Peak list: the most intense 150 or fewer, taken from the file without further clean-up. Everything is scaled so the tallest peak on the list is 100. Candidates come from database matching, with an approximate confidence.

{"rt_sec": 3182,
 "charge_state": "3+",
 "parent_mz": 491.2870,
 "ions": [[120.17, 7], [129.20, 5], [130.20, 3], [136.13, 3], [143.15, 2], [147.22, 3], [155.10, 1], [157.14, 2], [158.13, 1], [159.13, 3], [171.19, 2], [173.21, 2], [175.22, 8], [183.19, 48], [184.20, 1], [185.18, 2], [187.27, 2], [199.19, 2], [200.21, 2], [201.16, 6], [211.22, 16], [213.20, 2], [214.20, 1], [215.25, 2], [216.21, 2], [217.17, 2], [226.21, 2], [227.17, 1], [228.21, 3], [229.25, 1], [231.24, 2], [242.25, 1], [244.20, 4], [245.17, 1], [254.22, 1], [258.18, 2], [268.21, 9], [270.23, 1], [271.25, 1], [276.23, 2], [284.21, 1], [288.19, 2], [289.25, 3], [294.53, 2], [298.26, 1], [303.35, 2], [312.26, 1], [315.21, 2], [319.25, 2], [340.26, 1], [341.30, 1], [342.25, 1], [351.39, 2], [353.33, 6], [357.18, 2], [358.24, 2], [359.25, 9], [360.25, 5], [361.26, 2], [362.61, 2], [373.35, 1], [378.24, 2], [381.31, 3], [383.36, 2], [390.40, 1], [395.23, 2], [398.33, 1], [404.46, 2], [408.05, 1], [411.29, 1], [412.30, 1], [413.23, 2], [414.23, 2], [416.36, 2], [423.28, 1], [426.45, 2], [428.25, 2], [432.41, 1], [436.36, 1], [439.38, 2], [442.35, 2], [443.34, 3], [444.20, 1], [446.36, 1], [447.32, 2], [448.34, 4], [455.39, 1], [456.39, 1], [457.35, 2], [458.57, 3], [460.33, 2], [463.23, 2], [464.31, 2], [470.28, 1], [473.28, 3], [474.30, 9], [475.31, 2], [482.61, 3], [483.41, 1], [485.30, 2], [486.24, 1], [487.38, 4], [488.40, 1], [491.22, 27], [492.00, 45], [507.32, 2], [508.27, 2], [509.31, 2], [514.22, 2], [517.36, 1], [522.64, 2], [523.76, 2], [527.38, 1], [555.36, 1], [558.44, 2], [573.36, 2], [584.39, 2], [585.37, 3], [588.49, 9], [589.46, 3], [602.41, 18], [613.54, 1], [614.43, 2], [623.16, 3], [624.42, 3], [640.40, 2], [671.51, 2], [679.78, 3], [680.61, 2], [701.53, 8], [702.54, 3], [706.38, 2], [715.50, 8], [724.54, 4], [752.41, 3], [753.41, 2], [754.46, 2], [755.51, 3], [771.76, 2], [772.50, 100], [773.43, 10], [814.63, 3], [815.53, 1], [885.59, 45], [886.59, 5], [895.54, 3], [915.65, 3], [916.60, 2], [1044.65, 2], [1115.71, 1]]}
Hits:
  LNEAETLLTALRK	high
Mods: none
Explained intensity: 11%
Cleavages seen: 9 of 12
Organism: Exaiptasia diaphana
Fragment matches: 129.20 y1-18, 147.22 y1, 211.22 b2-17, 228.21 b2, 416.36 y3, 458.57 y8(2+), 487.38 y4, 488.40 y4 13C, 558.44 y10(2+), 588.49 y5, 589.46 y5 13C, 623.16 y11(2+), 701.53 y6, 702.54 y6 13C, 814.63 y7, 815.53 y7 13C, 915.65 y8, 916.60 y8 13C

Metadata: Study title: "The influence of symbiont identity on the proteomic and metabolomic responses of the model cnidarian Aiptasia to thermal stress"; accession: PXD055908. The biological material was derived from Exaiptasia diaphana. The sample: material: host tissue fraction (symbionts removed). The digest was prepared with trypsin. Instrument: Orbitrap Fusion Lumos, HCD. Low-resolution MS/MS; allow 0.5 m/z on fragment masses.